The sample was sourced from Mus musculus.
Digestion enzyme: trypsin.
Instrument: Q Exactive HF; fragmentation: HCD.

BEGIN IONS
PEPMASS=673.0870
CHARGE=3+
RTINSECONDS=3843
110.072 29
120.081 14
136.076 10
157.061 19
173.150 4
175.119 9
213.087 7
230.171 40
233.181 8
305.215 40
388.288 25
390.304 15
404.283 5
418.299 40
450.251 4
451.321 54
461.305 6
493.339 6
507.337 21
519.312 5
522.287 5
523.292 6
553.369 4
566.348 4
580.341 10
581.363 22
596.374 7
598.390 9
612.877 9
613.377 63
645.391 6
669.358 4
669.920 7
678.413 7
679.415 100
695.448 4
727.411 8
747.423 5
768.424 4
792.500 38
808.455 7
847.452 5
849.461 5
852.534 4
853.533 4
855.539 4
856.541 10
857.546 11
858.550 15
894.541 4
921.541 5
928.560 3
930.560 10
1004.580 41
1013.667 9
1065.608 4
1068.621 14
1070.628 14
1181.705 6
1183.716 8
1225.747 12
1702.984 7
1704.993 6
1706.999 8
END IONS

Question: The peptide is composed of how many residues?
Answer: The peptide has 9 residues.

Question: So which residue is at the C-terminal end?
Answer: Lysine, K.

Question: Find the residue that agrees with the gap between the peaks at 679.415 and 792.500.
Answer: Delta = 113.085; match: leucine or isoleucine (L/I) (residue mass 113.084).

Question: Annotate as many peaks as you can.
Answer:
451.32 y1
679.42 y3
792.50 y4
1004.58 y6
418.30 b1
581.36 b2
1013.67 b3
507.34 b3++
1225.75 b5
613.38 b5++
669.92 b6++
390.30 a1
553.37 a2
213.09 internal-PD
596.37 internal-YK[+304.2071]
645.39 internal-K[+304.2071]PD
808.46 internal-YK[+304.2071]PD
136.08 immonium Y
305.22 whole tag

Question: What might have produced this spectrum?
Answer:
  [+304.2071]-LYK[+304.2071]PDIPMK[+304.2071]: 0.99

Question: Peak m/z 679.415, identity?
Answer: Identity of m/z 679.415: y3 - the last 3 residues (PMK), charge 1+.

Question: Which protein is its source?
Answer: Protein diaphanous homolog 2 (Diaph2, O70566), residues 628 to 636.

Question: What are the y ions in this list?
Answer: y1, y3, y4 and y6.